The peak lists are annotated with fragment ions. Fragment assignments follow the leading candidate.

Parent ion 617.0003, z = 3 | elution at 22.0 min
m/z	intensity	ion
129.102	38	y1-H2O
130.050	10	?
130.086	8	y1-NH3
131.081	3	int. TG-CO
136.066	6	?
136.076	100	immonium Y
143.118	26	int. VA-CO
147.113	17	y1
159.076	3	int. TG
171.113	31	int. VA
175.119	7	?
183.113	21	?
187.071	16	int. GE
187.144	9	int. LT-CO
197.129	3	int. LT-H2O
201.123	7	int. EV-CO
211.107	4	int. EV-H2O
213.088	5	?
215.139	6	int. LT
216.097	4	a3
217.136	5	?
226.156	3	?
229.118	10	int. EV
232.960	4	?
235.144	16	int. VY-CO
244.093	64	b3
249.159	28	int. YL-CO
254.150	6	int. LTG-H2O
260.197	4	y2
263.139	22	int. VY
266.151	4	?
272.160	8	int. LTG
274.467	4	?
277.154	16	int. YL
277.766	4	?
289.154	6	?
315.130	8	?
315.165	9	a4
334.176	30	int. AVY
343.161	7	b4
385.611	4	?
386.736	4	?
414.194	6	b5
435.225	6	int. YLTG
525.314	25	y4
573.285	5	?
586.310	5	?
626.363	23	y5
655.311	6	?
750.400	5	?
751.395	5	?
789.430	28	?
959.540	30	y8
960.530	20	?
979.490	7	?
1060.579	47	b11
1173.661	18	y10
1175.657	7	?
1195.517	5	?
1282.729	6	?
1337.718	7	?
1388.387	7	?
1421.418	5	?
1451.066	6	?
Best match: GGEVAVYLTGLYTHQIK - almost certain
PTMs: none
Error: +0.5 ppm
Explained intensity: 75%
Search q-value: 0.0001
Measured neutral mass: 1847.979 Da
Stretches of unproven order: G1-E3, V6-Y7, L8-T9, G10-L11, H14-Q15

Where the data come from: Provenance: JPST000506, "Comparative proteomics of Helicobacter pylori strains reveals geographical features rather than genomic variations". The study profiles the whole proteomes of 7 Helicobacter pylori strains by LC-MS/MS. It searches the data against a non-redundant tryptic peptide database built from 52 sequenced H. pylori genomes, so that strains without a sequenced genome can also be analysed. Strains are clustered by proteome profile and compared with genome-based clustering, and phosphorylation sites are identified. Conditions of this sample: organism: Helicobacter pylori. Enzyme: trypsin.